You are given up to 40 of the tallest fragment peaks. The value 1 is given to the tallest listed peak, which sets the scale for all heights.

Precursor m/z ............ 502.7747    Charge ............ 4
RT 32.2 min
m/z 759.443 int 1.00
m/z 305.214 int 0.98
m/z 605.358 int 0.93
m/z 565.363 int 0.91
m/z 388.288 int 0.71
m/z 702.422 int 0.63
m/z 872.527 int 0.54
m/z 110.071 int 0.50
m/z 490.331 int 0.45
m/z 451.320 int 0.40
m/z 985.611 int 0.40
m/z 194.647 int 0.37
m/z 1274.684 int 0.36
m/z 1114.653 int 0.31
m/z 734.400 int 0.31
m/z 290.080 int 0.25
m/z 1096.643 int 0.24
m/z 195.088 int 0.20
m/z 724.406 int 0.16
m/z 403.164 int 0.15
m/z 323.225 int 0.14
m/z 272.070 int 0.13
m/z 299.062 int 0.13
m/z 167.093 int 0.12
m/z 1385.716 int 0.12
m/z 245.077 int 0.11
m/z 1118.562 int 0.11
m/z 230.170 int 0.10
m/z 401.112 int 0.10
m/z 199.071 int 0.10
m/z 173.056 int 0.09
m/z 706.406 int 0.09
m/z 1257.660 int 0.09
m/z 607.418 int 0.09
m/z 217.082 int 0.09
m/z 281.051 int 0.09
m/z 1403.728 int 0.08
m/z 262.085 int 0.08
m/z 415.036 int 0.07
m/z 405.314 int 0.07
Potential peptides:
1. K(+304.21)GDEC(+57.02)ELLGHNK(+304.21) - 0.55
2. (+304.21)-KGDEC(+57.02)ELLGHNK(+304.21) - 0.45
Matched peaks (top candidate):
ion	m/z
y1	451.320
y2	565.363
y3	702.422
y4	759.443
y5	872.527
y6	985.611
y7	1114.653
y8	1274.684
y9	1403.728
b2	490.331
b3	605.358
b4	734.400
y7-H2O	1096.643
y8-NH3	1257.660
y9-H2O	1385.716
a1	405.314
a4	706.406
internal GH-CO	167.093
internal GD	173.056
internal GH	195.088
internal DE-CO	217.082
internal DE	245.077
internal EC(+57.02)-CO	262.085
internal EC(+57.02)-H2O	272.070
internal EC(+57.02)	290.080
internal C(+57.02)EL	403.164
immonium H	110.071
whole tag	305.214

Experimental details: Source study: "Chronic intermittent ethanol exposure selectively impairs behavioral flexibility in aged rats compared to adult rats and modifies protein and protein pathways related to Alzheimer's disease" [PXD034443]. Sample: Rattus norvegicus. Enzyme: trypsin. Instrument: Q Exactive HF.